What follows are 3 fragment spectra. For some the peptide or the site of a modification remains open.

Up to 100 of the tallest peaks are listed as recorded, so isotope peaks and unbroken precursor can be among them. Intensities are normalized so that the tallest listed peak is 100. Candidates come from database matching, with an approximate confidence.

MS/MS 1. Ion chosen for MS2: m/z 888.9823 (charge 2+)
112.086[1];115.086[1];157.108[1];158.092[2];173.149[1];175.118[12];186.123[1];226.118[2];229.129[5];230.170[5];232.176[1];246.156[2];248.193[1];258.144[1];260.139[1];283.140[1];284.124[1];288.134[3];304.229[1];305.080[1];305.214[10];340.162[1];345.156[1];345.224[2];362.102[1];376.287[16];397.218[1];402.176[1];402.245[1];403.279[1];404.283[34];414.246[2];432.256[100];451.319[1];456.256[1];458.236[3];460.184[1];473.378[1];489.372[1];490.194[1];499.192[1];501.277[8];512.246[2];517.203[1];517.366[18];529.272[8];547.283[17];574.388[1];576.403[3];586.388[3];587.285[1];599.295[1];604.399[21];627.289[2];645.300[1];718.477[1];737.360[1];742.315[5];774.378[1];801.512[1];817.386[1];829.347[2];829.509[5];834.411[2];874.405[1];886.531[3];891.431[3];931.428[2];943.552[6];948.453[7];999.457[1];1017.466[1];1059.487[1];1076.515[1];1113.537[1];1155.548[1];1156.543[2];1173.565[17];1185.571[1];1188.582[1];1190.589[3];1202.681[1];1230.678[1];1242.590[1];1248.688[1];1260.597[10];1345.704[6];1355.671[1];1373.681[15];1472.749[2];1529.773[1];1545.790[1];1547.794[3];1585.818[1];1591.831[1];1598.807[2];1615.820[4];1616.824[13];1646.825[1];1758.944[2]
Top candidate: [TMTpro]-VLSPQGGPW[Trp->Kynurenin]DSVAR
Probability correct: 90%
Mass error: +0.5 ppm
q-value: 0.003
Protein's organism: Mus musculus
Neutral mass: 1775.950 Da
Peak annotations: 112.086 imm. R-NH3, 157.108 y1-H2O, 158.092 y1-NH3, 175.118 y1, 226.118 PQ internal, 229.129 y2-NH3, 246.156 y2, 258.144 SVA internal, 260.139 PW[Trp->Kynurenin]-CO internal, 283.140 PQG internal, 288.134 PW[Trp->Kynurenin] internal, 305.214 cleaved tag, 340.162 PQGG internal, 345.156 GPW[Trp->Kynurenin] internal, 345.224 y3, 376.287 a1, 402.176 GGPW[Trp->Kynurenin] internal, 404.283 b1, 414.246 y4-H2O, 432.256 y4, 460.184 GPW[Trp->Kynurenin]D internal, 489.372 a2, 490.194 PW[Trp->Kynurenin]DS internal, 517.366 b2, 529.272 y5-H2O, 547.283 y5, 576.403 a3, 586.388 b3-H2O, 587.285 y11^2, 604.399 b3, 627.289 PQGGPW[Trp->Kynurenin] internal, 737.360 y6, 801.512 a5, 817.386 y7-NH3, 829.509 b5, 834.411 y7, 874.405 y8-NH3, 886.531 b6, 891.431 y8, 931.428 y9-NH3, 943.552 b7, 948.453 y9, 1059.487 y10-NH3, 1076.515 y10, 1155.548 y11-H2O, 1156.543 y11-NH3, 1173.565 y11, 1202.681 a9, 1230.678 b9, 1242.590 y12-H2O, 1260.597 y12, 1345.704 b10, 1355.671 y13-H2O, 1373.681 y13, 1585.818 b13-NH3

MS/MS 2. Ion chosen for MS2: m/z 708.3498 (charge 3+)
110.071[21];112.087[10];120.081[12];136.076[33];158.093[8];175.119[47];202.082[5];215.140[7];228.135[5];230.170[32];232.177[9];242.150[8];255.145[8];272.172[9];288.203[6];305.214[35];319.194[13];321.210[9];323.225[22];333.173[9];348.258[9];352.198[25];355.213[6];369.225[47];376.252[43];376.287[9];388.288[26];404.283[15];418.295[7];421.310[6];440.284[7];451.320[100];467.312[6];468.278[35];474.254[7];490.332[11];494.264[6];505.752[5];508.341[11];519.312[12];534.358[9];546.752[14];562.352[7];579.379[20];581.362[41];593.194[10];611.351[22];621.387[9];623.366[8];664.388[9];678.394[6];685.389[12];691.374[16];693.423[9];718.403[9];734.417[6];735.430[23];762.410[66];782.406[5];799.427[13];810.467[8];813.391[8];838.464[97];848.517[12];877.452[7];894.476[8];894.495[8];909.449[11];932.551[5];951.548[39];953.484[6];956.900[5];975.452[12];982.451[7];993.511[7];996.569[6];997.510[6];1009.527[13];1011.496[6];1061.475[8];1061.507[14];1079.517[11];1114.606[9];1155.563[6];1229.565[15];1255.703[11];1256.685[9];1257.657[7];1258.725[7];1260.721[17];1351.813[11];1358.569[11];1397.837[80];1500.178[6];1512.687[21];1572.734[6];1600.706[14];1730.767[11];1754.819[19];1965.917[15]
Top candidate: [+304.2071]-AW[+31.9898]SGRPASC[+45.9877]VDLEPPR
Probability correct: 35%
Neutral mass: 2122.028 Da
Peak annotations: 112.087 imm. R-NH3, 158.093 y1-NH3, 175.119 y1, 255.145 y2-NH3, 272.172 y2, 305.214 cleaved tag, 348.258 a1, 352.198 y3-NH3, 369.225 y3, 376.252 b1, 611.351 y5, 813.391 b12^2, 877.452 b5-NH3, 894.476 b5, 1061.475 y9, 1229.565 y11, 1512.687 b11, 1730.767 y15-NH3, 1754.819 b13

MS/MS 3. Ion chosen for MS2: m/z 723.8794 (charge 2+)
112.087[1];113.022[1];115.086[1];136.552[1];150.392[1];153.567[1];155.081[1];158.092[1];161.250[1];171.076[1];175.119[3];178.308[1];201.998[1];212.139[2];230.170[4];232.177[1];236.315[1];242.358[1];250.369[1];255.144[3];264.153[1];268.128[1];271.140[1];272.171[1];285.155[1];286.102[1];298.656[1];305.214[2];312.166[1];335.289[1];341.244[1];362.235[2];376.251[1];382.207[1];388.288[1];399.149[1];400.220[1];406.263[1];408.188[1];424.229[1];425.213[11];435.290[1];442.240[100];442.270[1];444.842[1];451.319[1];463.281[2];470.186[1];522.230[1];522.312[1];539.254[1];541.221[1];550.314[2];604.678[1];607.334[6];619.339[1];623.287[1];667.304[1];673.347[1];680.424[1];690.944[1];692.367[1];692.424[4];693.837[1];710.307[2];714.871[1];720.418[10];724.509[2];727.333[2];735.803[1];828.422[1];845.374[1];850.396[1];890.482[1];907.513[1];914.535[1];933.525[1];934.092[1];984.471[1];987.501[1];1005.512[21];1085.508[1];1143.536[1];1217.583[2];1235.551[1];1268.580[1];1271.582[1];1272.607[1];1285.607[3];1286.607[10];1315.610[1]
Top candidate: [TMTpro]-GTSGLP[Oxidation]GDP[Oxidation]GPR
Probability correct: 70%
Neutral mass: 1445.744 Da
Peak annotations: 112.087 imm. R-NH3, 155.081 GP internal, 158.092 y1-NH3, 171.076 P[Oxidation]G internal, 175.119 y1, 255.144 y2-NH3, 268.128 P[Oxidation]GP internal, 272.171 y2, 286.102 P[Oxidation]GD internal, 305.214 cleaved tag, 312.166 y3-NH3, 362.235 b1, 399.149 P[Oxidation]GDP[Oxidation] internal, 424.229 y4-H2O, 425.213 y4-NH3, 435.290 a2, 442.240 y4, 463.281 b2, 539.254 y5-H2O, 550.314 b3, 607.334 b4, 692.424 a5, 710.307 y7-NH3, 714.871 parent-H2O^2, 720.418 b5, 727.333 y7, 890.482 b7, 984.471 y10, 987.501 b8-H2O, 1005.512 b8, 1085.508 y11

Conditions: The biological material was derived from Mus musculus. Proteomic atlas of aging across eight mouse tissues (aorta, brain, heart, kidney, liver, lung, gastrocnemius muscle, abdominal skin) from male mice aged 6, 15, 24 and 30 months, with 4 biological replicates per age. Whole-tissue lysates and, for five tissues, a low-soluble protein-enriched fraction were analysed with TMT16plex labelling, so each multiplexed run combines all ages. Experimental condition: strain: C57BL/6J; genotype: wild type; mixed in run: ages 6, 15, 24 and 30 months. The digest was prepared with trypsin. Data acquired on Orbitrap Fusion Lumos.